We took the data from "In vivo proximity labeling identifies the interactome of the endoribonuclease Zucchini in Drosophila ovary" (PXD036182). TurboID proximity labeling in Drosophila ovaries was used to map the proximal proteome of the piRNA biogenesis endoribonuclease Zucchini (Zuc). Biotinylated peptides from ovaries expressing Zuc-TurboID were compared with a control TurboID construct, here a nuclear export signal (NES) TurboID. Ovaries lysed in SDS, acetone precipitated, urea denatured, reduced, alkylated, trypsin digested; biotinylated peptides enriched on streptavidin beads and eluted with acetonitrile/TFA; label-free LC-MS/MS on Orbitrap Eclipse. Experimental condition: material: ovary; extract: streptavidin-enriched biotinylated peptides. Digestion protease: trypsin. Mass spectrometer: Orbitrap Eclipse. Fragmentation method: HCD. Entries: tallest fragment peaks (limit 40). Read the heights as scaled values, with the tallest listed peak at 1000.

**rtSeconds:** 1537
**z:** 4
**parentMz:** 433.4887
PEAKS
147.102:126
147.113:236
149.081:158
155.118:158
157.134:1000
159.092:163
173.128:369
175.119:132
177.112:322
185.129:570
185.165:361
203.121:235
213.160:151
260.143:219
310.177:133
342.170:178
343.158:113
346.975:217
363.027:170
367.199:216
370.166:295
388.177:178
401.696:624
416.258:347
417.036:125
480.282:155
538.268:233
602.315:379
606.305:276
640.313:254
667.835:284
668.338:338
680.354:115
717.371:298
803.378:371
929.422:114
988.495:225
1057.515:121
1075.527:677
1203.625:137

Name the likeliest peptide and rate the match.
LALVMKSGKYC(+57.02)LGYK
Est. probability: 0.99
Close rivals: none in contention

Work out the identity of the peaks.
[(147.11, "y1"), (157.13, "a2"), (185.13, "b2"), (185.17, "int(LV-CO)"), (213.16, "int(LV)"), (260.14, "int(MK)"), (310.18, "y2"), (367.20, "y3"), (480.28, "y4"), (538.27, "y9^2"), (602.32, "y10^2"), (640.31, "y5"), (667.84, "y11^2"), (668.34, "y11^2 M+1"), (717.37, "y12^2"), (803.38, "y6"), (988.50, "y8"), (1057.52, "y9-H2O"), (1075.53, "y9"), (1203.63, "y10")]

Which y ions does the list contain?
y1, y2, y3, y4, y5, y6, y8, y9, y10, y11 and y12.

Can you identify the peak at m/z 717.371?
At m/z 717.371: y12^2, corresponding to the last 12 residues (VMKSGKYCLGYK), charge 2+.